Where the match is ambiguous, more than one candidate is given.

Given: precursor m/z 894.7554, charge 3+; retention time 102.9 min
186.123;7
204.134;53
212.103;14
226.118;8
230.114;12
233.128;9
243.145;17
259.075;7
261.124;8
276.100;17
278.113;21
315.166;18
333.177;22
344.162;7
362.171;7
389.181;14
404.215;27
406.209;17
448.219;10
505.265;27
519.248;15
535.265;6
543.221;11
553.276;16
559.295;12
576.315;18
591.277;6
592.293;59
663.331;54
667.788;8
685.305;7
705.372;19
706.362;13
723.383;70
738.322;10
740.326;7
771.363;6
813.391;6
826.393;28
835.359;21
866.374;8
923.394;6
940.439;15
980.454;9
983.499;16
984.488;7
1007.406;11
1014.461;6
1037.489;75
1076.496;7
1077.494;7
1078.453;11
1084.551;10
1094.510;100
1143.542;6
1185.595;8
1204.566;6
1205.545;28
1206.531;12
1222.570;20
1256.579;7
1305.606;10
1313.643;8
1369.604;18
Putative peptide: AVYNKFPYTTQM(ox)QGPNYASTAEGK
Est. probability: 0.99
Theoretical neutral mass: 2681.2432 Da; Mass error: +0.4 ppm; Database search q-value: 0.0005
Ions assigned: y2-H2O = 186.123, y2 = 204.134, PN internal = 212.103, TQ internal = 230.114, PY-CO internal = 233.128, NK internal = 243.145, PY internal = 261.124, QM(ox) internal = 276.100, YN internal = 278.113, y3-H2O = 315.166, y3 = 333.177, PYT-H2O internal = 344.162, PYT internal = 362.171, y4 = 404.215, YNK internal = 406.209, b4 = 448.219, y5 = 505.265, y10^2 = 519.248, YNKF internal = 553.276, b5 = 576.315, PYTTQ internal = 591.277, y6 = 592.293, y7 = 663.331, y13^2 = 685.305, b6-H2O = 705.372, b6-NH3 = 706.362, b6 = 723.383, y14-H2O^2 = 740.326, y8 = 826.393, y9 = 940.439, b8 = 983.499, y10 = 1037.489, y11-H2O = 1076.496, y11-NH3 = 1077.494, b9 = 1084.551, y11 = 1094.510, b10 = 1185.595, y12-H2O = 1204.566, y12-NH3 = 1205.545, y12 = 1222.570, y22^2 = 1256.579, y13-CH4SO = 1305.606, b11 = 1313.643, y13 = 1369.604

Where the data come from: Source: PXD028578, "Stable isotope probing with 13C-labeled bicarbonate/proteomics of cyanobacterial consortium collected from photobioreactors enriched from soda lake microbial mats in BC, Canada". Organism(s): Phormidium sp. OSCR. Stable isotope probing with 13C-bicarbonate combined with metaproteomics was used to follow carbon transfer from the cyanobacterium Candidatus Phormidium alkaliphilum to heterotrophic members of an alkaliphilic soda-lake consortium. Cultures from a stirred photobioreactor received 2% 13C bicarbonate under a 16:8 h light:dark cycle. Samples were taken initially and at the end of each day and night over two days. Digest: trypsin. Run on Q Exactive, fragmented with HCD.